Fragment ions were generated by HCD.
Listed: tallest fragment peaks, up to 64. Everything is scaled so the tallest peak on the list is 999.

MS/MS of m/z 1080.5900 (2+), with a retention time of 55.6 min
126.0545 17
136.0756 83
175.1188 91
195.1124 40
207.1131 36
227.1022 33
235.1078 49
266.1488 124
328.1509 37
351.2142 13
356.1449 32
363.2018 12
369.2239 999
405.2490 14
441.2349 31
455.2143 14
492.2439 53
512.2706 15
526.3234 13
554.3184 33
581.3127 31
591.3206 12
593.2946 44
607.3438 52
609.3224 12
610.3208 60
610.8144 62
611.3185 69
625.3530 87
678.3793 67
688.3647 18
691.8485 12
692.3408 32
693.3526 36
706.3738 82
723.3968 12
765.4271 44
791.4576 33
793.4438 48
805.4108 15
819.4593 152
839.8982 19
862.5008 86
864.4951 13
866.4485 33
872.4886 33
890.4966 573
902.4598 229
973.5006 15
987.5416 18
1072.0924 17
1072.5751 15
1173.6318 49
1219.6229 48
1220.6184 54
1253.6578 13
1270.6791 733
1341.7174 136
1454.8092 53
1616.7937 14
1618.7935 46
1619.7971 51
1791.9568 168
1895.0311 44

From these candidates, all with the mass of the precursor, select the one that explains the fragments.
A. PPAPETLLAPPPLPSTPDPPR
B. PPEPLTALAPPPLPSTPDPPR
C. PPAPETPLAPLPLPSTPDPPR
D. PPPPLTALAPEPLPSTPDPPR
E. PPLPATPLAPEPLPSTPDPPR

Choice A (PPAPETLLAPPPLPSTPDPPR). Per candidate, the matched b and y ions number 19 for A, 14 for B, 11 for C, 6 for D and 7 for E.

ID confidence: 0.99
Peak annotations:
- 175.1188: y(1)+
- 195.1124: b(2)+
- 227.1022: internal PE
- 266.1488: b(3)+
- 328.1509: internal PET
- 351.2142: y(3)-H2O+
- 363.2018: b(4)+
- 369.2239: y(3)+
- 405.2490: internal PPPL
- 441.2349: internal PETL
- 492.2439: b(5)+
- 554.3184: internal PETLL
- 581.3127: y(5)+
- 593.2946: b(6)+
- 609.3224: internal PAPETL
- 625.3530: internal PETLLA
- 678.3793: a(7)+
- 688.3647: b(7)-H2O+
- 706.3738: b(7)+
- 819.4593: b(8)+
- 862.5008: a(9)+
- 866.4485: y(8)+
- 872.4886: b(9)-H2O+
- 890.4966: b(9)+
- 987.5416: b(10)+
- 1072.0924: precursor-NH3++
- 1173.6318: y(11)+
- 1253.6578: y(12)-NH3+
- 1270.6791: y(12)+
- 1341.7174: y(13)+
- 1454.8092: y(14)+
- 1791.9568: b(18)+
- 1895.0311: y(18)+